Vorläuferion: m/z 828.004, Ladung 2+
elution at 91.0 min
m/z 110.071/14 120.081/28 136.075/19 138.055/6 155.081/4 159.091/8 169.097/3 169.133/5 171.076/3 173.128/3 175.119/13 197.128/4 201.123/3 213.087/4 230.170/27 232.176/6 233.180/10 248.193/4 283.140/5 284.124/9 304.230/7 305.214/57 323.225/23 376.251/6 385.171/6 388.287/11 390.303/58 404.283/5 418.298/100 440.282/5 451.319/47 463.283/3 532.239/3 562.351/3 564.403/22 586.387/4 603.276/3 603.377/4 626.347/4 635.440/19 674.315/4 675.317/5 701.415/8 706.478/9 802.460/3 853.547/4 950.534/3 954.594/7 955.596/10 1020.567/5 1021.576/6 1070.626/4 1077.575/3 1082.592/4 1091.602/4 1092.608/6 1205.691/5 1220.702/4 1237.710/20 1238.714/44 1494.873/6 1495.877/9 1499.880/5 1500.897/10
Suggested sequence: (+304.21)-IPADTFAALK(+304.21) [99%]
Theoretical neutral mass: 1653.9951 Da; Cleavages seen: 8 of 9; From protein: Ras GTPase-activating-like protein IQGAP1 (IQGAP1, P46940); Protein positions: 232-241; Observed mass: 1653.993 Da
Peak identities:
m/z 110.071/14 [?] 120.081/28 [Imm-F] 136.075/19 [?] 138.055/6 [?] 155.081/4 [?] 159.091/8 [?] 169.097/3 [PA internal] 169.133/5 [?] 171.076/3 [?] 173.128/3 [?] 175.119/13 [?] 197.128/4 [?] 201.123/3 [?] 213.087/4 [?] 230.170/27 [?] 232.176/6 [?] 233.180/10 [?] 248.193/4 [?] 283.140/5 [?] 284.124/9 [PAD internal] 304.230/7 [?] 305.214/57 [cleaved tag] 323.225/23 [?] 376.251/6 [?] 385.171/6 [PADT internal] 388.287/11 [?] 390.303/58 [a1] 404.283/5 [?] 418.298/100 [b1] 440.282/5 [?] 451.319/47 [y1] 463.283/3 [?] 532.239/3 [PADTF internal] 562.351/3 [?] 564.403/22 [y2] 586.387/4 [b3] 603.276/3 [PADTFA internal] 603.377/4 [?] 626.347/4 [?] 635.440/19 [y3] 674.315/4 [?] 675.317/5 [?] 701.415/8 [b4] 706.478/9 [y4] 802.460/3 [b5] 853.547/4 [y5] 950.534/3 [?] 954.594/7 [y6] 955.596/10 [?] 1020.567/5 [b7] 1021.576/6 [b7 isotope] 1070.626/4 [?] 1077.575/3 [?] 1082.592/4 [?] 1091.602/4 [b8] 1092.608/6 [?] 1205.691/5 [?] 1220.702/4 [?] 1237.710/20 [y9] 1238.714/44 [?] 1494.873/6 [?] 1495.877/9 [?] 1499.880/5 [?] 1500.897/10 [?]

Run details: Sample species: Homo sapiens. Cleavage enzyme: trypsin. MS2 spectra: HCD, acquired on Orbitrap Exploris 480.